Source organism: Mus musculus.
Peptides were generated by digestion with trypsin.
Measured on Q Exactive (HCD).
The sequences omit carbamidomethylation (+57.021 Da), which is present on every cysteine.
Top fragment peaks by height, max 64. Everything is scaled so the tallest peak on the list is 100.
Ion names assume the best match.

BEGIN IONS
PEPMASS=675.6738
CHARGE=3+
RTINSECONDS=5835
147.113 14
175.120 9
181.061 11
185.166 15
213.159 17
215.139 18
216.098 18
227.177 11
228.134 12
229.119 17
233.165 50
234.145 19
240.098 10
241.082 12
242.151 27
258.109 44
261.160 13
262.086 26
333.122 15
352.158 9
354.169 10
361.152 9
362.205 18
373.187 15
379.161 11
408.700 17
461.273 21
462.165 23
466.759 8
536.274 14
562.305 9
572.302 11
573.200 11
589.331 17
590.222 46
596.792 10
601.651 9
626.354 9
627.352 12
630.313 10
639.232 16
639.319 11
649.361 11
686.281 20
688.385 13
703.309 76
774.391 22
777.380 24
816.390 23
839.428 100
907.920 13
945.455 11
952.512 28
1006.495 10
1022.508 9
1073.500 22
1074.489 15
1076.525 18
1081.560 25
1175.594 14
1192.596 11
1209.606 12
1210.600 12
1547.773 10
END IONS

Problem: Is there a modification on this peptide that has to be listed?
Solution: Yes - oxidation on M2.

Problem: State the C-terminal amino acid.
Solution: Lysine [K].

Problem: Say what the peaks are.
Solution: y1 147.113, y2 234.145, y3 362.205, y4 461.273, y5 589.331, y7 839.428, y8 952.512, y9 1081.560, y10 1209.606, b2 262.086, b3 333.122, b4 462.165, b5 590.222, b6 703.309, b7 816.390, b9 1073.500, y5-NH3 572.302, y10-NH3 1192.596, y10-NH3(2+) 596.792, b5-NH3 573.200, b6-NH3 686.281, int(SQ) 216.098, int(II) 227.177, int(QV) 228.134, int(EQ-H2O) 240.098, int(QI) 242.151, int(EQ) 258.109, int(YSQ-H2O) 361.152, int(YSQ) 379.161, y10 13C 1210.600

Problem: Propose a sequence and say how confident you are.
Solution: NM[+15.9949]AEQIIQEIYSQVQSK - near certain, 99%

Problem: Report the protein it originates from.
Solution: Transketolase (Tkt, P40142), residues 265 to 281.

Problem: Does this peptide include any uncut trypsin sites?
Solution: No missed sites.

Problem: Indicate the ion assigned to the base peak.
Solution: At m/z 839.428: y7, corresponding to the last 7 residues (YSQVQSK), charge 1+.